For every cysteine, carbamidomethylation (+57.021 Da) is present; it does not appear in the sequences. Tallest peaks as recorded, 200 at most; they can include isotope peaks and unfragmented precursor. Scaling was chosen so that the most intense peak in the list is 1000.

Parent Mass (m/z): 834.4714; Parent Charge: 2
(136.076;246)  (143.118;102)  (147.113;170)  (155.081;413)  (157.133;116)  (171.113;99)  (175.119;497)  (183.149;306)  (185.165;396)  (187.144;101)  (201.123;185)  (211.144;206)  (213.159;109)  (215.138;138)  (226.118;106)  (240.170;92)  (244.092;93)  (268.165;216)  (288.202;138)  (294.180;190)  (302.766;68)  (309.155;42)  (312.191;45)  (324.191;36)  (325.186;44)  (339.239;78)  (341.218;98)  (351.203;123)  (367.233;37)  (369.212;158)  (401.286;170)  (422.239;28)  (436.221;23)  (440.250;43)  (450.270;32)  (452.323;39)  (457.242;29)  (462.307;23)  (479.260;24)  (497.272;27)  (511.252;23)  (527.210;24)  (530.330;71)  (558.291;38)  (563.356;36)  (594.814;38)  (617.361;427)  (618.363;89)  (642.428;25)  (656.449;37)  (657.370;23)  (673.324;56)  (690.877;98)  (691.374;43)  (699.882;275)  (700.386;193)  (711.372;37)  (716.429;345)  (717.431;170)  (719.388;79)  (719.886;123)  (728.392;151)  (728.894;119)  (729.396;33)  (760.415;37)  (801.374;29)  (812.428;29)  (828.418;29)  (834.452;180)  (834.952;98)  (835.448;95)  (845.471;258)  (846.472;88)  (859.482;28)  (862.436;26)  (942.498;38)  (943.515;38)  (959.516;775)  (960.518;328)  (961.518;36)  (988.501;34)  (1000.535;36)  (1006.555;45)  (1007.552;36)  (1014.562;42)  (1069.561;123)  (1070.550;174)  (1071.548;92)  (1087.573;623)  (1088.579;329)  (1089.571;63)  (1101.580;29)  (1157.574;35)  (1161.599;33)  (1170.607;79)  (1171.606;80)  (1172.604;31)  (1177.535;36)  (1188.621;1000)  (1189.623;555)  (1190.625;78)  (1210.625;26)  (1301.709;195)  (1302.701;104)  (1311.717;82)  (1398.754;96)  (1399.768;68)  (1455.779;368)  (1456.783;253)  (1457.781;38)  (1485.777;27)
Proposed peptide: unknown
Precursor neutral mass: 1666.928 Da

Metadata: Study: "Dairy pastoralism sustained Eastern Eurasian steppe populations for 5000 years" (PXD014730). Dental calculus demineralized, proteins extracted with a modified SP3 protocol, digested and analysed by LC-MS/MS on a Thermo Q Exactive. Experimental condition: organism: Homo sapiens (ancient); material: dental calculus; extract: demineralized, SP3 protein extraction. Digestion protease: trypsin. Acquired on Q Exactive.